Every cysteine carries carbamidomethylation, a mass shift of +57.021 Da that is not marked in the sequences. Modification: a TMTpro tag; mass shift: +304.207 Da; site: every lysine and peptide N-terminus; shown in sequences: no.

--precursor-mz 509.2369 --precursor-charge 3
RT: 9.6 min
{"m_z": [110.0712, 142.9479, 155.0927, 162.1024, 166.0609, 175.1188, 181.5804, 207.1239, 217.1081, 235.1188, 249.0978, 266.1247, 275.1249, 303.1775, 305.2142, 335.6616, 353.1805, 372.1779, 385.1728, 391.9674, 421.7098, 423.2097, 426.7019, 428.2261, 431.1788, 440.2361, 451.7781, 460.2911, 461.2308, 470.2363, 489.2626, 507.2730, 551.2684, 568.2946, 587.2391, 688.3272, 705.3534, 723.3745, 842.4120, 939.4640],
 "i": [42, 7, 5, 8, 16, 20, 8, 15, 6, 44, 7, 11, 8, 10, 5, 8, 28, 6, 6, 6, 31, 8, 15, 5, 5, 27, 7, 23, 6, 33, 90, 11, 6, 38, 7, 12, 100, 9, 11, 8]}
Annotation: {"imm. H": 110.0712, "y1": 175.1188, "internal-PH-CO": 207.1239, "internal-PH": 235.1188, "internal-HQ": 266.1247, "internal-HH": 275.1249, "y2": 303.1775, "cleaved tag": 305.2142, "y5++": 353.1805, "internal-PHH": 372.1779, "y6++": 421.7098, "y3-NH3": 423.2097, "y3": 440.2361, "y7++": 470.2363, "b2-H3PO4": 489.2626, "y4-NH3": 551.2684, "y4": 568.2946, "b2": 587.2391, "y5-NH3": 688.3272, "y5": 705.3534, "b4-H3PO4": 723.3745, "y6": 842.4120, "y7": 939.4640}
Putative peptide: S[+79.9663]DPHHQHQR, 0.99
Modifications: phosphorylation on S1
Chemical formula: C54[13C]7H94N21[15N]2O21P
Precursor mass error: -1.2 ppm
Bonds covered: 7 of 8
Source protein: Adenosylhomocysteinase 3 (AHCYL2, Q96HN2)
Protein positions: 89-97
Precursor neutral mass: 1524.689 Da

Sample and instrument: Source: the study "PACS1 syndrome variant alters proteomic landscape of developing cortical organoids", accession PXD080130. The material is from Homo sapiens. Conditions of this sample: material: cortical organoids. The protease here was trypsin. For these measurements the instrument was Orbitrap Fusion Lumos and fragmentation was done by HCD.